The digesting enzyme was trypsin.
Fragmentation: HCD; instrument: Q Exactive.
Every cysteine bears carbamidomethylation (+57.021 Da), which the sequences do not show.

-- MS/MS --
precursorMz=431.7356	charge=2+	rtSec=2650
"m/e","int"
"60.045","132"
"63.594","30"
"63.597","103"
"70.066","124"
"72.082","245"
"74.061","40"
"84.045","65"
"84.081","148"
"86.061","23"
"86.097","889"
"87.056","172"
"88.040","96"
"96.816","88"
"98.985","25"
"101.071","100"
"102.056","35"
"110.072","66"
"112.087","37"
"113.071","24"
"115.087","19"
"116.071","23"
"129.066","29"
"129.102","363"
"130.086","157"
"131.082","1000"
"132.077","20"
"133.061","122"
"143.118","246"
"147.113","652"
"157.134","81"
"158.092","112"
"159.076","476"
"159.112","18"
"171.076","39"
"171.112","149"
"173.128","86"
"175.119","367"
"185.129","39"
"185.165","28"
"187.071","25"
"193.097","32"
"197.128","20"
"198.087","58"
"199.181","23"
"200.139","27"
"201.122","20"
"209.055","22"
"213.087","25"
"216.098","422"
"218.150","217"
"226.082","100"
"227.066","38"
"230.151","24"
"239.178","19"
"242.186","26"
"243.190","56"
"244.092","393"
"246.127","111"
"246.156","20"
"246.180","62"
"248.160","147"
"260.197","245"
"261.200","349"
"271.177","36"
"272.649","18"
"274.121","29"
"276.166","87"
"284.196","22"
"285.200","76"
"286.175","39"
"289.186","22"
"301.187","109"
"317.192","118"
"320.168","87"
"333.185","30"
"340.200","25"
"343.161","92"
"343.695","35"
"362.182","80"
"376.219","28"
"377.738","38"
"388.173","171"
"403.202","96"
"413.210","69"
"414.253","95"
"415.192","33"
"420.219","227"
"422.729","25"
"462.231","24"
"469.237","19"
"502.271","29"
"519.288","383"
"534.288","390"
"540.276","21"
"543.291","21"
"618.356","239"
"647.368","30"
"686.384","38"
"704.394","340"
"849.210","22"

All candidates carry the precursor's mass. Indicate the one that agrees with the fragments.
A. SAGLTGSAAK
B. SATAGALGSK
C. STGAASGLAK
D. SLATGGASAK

A fits best. Totals of matched b and y ions: 9 for A, 3 for B, 2 for C and 4 for D.

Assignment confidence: 0.99
Annotated peaks: 60.045 -> a1, 74.061 -> imm(T), 84.081 -> imm(K-NH3), 86.097 -> imm(L/I), 101.071 -> AG-CO internal, 129.066 -> AG internal, 129.102 -> y1-H2O, 130.086 -> y1-NH3, 131.082 -> a2, 143.118 -> GL-CO internal, 147.113 -> y1, 159.076 -> b2, 171.112 -> GL internal, 198.087 -> b3-H2O, 200.139 -> y2-H2O, 201.122 -> y2-NH3, 216.098 -> b3, 218.150 -> y2, 271.177 -> y3-H2O, 289.186 -> y3, 343.695 -> y8-H2O^2, 376.219 -> y4, 422.729 -> precursor-H2O^2, 469.237 -> b6-H2O, 534.288 -> y6, 647.368 -> y7, 686.384 -> y8-H2O, 704.394 -> y8